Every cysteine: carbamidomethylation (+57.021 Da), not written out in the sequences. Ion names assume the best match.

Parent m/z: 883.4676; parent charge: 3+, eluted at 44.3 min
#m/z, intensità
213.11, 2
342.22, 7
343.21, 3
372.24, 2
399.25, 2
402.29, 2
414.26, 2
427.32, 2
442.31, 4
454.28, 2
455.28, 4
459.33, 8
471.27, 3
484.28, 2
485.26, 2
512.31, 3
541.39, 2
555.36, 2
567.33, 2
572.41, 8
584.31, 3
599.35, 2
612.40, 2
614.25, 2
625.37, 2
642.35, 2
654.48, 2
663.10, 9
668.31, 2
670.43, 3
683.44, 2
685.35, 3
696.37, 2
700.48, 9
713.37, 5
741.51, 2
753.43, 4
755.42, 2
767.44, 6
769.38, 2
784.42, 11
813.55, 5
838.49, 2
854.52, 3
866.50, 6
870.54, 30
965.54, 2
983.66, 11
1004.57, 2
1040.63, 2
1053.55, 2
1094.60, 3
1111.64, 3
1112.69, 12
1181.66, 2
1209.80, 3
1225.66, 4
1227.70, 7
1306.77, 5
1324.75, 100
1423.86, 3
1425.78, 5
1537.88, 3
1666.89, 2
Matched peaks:
  402.29 y4
  459.33 y5 +G
  572.41 y6 +L
  700.48 y7 +Q
  813.55 y8 +L
  870.54 y9 +G
  983.66 y10 +I
  1112.69 y11 +E
  1227.70 y12 +D
  1423.86 y14 +VP
  1537.88 y15 +N
  1666.89 y16 +E
  471.27 b5
  584.31 b6 +I
  713.37 b7 +E
  784.42 b8 +A
  1111.64 b11 +VVE
  1225.66 b12 +N
  567.33 b6-NH3
  696.37 b7-NH3
  767.44 b8-NH3
  866.50 b9-NH3
  372.24 a4
  685.35 a7
  663.10 y13^2 or b13^2
  1324.75 y13 or b13
Suggested sequence: VNADAIEAVVENVPDEIGLQLGGGIR
ID confidence: high, 99%
Also possible: n/a
PTMs: none | Elemental formula: C114H190N32O40 | Precursor error: -0.3 ppm | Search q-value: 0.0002

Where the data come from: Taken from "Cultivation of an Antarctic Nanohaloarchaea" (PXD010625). Conditions of this sample: run type: fraction series; organism: Candidatus Nanohaloarchaeum antarcticus with Halorubrum lacusprofundi (enrichment co-culture); material: cells (whole cell protein extract); extract: SDS-PAGE gel slice, in-gel trypsin digest; fraction: gel slice below 52 kDa. Proteins were digested with trypsin. Spectra were acquired on Orbitrap Fusion Lumos. Low-resolution MS/MS; allow 0.5 m/z on fragment masses.